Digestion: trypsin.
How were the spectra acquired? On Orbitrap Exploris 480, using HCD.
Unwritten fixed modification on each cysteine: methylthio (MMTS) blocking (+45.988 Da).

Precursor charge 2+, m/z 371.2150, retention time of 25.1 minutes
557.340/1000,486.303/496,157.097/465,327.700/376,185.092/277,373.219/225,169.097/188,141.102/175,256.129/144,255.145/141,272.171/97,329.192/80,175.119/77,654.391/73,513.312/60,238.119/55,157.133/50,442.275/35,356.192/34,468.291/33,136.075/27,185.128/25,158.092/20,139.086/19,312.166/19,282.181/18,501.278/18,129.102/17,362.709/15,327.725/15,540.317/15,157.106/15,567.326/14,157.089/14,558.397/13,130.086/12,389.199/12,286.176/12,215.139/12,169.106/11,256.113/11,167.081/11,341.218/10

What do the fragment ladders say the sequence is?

Precursor record: m/z 371.2150 | charge 2+ | neutral mass 740.415 Da.

y ladder as read from the C-terminus, with water plus a proton (19.018) as the base:
y1 175.119: +156.101 = R
y2 272.171: +97.052 = P
y3 373.219: +101.048 = T
y4 486.303: +113.084 = L/I
y5 557.340: +71.037 = A
y6 654.391: +97.051 = P
From the end of the y ladder to the whole peptide (MH+): 87.03 = S

b series | from N-terminus | start H+ (1.007):
b2 185.092: +184.085 = perhaps P + S (order unknown)
b3 256.129: +71.037 = A

Sequence matched: SPAITPR (theoretical mass 740.418 Da). The mass differences alone cannot distinguish L from I.

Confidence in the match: confident, 99%
Peak labels:
141.102	int(PA-CO)
157.097	a2
157.133	int(AI-CO)
158.092	y1-NH3
167.081	b2-H2O
169.097	int(PA)
175.119	y1
185.092	b2
185.128	int(AI)
215.139	int(IT)
238.119	b3-H2O
255.145	y2-NH3
256.129	b3
272.171	y2
282.181	int(PAI)
286.176	int(AIT)
327.700	y6²⁺
356.192	y3-NH3
373.219	y3
468.291	y4-H2O
486.303	y4
540.317	y5-NH3
557.340	y5
654.391	y6